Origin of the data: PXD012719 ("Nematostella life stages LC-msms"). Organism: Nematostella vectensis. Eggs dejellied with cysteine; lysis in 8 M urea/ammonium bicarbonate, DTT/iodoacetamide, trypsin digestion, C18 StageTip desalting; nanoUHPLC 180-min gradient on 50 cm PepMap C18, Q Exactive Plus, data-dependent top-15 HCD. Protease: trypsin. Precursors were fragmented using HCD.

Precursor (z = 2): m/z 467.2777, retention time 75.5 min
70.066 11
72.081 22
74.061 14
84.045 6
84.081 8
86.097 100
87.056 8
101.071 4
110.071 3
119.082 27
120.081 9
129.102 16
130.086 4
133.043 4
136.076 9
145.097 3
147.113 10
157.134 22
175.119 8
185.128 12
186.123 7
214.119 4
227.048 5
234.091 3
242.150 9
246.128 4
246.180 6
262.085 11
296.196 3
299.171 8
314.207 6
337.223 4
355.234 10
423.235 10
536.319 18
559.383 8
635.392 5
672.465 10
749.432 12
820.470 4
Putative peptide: TC[+57.0215]LSLLVK
Confidence: 0.98
PTMs: carbamidomethylation on C2 | Formula: C41H76N10O12S | Mass error: +4.7 ppm | Explained intensity: 50% | Bond coverage: 4 of 7 | Observed mass: 932.541 Da
Identified fragments: 86.10 immonium L/I, 72.08 immonium V, 129.10 y1-H2O, 74.06 a1, 262.09 b2, 147.11 y1, 672.47 y6, 84.08 immonium K-NH3, 559.38 y5, 314.21 int LSL, 246.18 y2, 130.09 y1-NH3, 133.04 immonium C(cam), 234.09 a2, 296.20 int LSL-H2O